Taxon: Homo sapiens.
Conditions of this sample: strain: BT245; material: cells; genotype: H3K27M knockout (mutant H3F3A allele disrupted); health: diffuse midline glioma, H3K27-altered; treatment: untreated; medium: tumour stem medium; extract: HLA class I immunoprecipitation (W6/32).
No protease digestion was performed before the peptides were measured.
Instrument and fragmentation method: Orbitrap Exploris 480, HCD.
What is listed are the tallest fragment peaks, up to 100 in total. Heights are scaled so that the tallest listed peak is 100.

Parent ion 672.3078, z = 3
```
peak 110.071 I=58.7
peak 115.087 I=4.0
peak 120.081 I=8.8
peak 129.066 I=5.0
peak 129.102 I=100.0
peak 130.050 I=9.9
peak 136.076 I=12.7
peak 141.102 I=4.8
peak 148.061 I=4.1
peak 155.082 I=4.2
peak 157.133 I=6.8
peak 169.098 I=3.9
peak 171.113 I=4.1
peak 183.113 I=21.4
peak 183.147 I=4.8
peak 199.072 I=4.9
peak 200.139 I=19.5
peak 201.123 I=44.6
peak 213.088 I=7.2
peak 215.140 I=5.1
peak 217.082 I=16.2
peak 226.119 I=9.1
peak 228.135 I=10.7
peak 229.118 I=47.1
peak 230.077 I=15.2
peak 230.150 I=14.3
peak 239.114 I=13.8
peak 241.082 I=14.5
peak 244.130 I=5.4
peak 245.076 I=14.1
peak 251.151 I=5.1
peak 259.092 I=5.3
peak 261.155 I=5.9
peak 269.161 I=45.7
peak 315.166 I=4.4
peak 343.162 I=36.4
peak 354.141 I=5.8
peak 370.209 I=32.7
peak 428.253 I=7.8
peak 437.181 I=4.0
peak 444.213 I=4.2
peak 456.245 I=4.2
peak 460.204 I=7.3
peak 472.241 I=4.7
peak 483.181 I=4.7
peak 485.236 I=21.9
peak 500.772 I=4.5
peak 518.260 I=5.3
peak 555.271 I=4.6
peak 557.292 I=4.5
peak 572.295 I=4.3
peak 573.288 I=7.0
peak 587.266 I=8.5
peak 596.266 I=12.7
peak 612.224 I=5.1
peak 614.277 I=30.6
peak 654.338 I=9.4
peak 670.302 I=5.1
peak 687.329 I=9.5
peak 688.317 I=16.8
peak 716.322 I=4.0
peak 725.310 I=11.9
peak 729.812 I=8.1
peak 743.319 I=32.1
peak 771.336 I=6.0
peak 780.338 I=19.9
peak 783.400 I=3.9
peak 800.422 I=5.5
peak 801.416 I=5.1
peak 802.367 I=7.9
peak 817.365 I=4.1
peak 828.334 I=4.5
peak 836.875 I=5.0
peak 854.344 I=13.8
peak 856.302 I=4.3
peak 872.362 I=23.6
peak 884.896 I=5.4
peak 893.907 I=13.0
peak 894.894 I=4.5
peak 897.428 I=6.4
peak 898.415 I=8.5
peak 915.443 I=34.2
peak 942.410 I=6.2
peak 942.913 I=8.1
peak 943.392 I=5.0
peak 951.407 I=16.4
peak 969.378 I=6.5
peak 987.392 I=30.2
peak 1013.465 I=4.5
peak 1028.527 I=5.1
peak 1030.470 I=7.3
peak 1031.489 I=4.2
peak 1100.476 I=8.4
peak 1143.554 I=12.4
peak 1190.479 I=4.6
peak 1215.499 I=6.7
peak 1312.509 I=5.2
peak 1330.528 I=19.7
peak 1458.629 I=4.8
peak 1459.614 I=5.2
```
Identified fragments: y2 at 269.161, y3 at 370.209, y4 at 485.236, y5 at 614.277, y6 at 743.319, y7 at 872.362, y8 at 987.392, y9 at 1100.476, y10 at 1215.499, y11 at 1330.528, y12 at 1458.629, y12^2 at 729.812, y13^2 at 780.338, y14^2 at 836.875, y15^2 at 893.907, y16^2 at 951.407, b2 at 229.118, b3 at 343.162, b4 at 456.245, b5 at 557.292, b7 at 800.422, b8 at 915.443, b9 at 1028.527, b10 at 1143.554, b16^2 at 942.410, y2-H2O at 251.151, y5-H2O at 596.266, y6-H2O at 725.310, y7-H2O at 854.344, y8-H2O at 969.378, y11-H2O at 1312.509, y13-H2O^2 at 771.336, y15-H2O^2 at 884.896, y16-NH3^2 at 942.913, b8-H2O at 897.428, b8-NH3 at 898.415, a2 at 201.123, a3 at 315.166, a4 at 428.253, int DT-H2O at 199.072, int NL-CO at 200.139, int LT at 215.140, int DT at 217.082, int NL at 228.135, int DN at 230.077, int TK at 230.150, int TH at 239.114, int EE-H2O at 241.082, int KD at 244.130, int DE at 245.076, int EE at 259.092, int DTH at 354.141, int TKDD at 460.204, int KDDL at 472.241, int EDTH at 483.181, imm. H at 110.071
Proposed sequence: LDNLTKDDLDEEEDTHL - high
Modified residues: none
Intensity explained: 69%
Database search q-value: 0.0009
Protein's organism: Homo sapiens
Precursor neutral mass: 2013.902 Da